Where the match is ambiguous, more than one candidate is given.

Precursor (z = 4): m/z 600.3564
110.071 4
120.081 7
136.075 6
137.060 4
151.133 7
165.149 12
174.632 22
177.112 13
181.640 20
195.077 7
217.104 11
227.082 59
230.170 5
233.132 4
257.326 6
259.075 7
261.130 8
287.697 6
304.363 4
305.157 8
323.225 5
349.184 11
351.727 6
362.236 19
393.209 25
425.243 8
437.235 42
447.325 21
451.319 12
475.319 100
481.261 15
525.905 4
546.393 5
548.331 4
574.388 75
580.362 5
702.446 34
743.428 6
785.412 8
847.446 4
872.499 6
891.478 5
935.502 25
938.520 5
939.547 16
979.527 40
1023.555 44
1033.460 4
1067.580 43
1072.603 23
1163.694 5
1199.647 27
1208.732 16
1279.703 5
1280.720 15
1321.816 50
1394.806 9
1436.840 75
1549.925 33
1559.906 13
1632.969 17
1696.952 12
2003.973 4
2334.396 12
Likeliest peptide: [TMTpro]-GIVQM[Oxidation]LDLLRPVYEK[TMTpro] 0.99
Modifications: a TMTpro tag on the N-terminus, oxidation on M5 and a TMTpro tag on K15; Molecular formula: C97[13C]14H186N22[15N]4O29S; Error: +0.6 ppm; Observed mass: 2397.396 Da; Order not shown by the fragments: P11-V12
Peak annotations:
475.319 → b2
574.388 → b3
1436.840 → y9
1321.816 → y8
702.446 → b4
1549.925 → y10
447.325 → a2
362.236 → b1
1632.969 → y11-CH4SO
939.547 → y5
1208.732 → y7
451.319 → y1
1696.952 → y11
136.075 → Y immonium
743.428 → y3
546.393 → a3
580.362 → y2
548.331 → y6++

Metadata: The proteins underwent trypsin digestion. Measurements were performed with Orbitrap Exploris 480 as the instrument. Peaks come from MaxQuant's processed lists, in which most multiply charged fragments are given as 1+.